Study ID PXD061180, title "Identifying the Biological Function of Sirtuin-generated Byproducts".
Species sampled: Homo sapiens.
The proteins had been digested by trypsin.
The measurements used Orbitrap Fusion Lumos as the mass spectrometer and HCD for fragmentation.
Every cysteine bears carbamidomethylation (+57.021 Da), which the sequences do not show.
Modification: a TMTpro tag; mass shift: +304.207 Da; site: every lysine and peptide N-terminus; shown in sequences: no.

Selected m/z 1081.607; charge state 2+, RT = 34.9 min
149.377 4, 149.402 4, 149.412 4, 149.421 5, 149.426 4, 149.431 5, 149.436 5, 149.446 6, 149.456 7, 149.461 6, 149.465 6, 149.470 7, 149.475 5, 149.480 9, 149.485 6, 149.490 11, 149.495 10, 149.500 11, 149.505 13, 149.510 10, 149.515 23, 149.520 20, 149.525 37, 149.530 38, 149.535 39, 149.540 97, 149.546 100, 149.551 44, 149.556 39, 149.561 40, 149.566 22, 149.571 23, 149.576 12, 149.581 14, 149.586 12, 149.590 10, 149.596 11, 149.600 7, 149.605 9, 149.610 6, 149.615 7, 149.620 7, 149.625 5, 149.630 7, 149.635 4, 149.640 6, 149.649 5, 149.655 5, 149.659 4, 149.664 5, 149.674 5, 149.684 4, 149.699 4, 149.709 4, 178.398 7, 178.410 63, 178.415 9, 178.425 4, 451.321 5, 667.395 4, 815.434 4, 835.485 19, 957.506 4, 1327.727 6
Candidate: GQGGPGGAAGISLPASEK - probable
PTMs: only the fixed ones
Calculated monoisotopic mass: 2161.1988 Da
From protein: Lateral signaling target protein 2 homolog (ZFYVE28, Q9HCC9)
Protein positions: 437-454
Protein's organism: Homo sapiens
Precursor neutral mass: 2161.199 Da
Residues whose order the peaks leave open: G1-G7, G10-L13, P14-A15, S16-E17
Ions assigned:
451.321: y1
667.395: y3
815.434: b7
835.485: y5
957.506: b9
1327.727: b13